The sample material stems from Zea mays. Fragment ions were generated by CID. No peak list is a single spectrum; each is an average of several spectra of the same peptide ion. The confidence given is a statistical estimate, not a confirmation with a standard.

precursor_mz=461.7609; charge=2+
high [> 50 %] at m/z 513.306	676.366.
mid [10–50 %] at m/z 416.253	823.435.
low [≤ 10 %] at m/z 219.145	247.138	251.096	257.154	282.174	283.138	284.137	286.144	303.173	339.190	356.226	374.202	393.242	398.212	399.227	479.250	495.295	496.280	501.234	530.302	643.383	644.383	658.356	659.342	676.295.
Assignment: VFYPLAGR (prob. 0.99)
Modifications: none | Calculated mass: 921.5072 Da | Bond coverage: 5 of 7 | Order taken from the database: A6-R8
Peak labels: y3 at 303.17; y4 at 416.25; y5 at 513.31; y5²⁺ at 257.15; y6 at 676.37; y7 at 823.44; b2 at 247.14; y3-NH3 at 286.14; y4-NH3 at 399.23; y5-NH3 at 496.28; y6-NH3 at 659.34; a2 at 219.15; int. PLA at 282.17; int. YPL at 374.20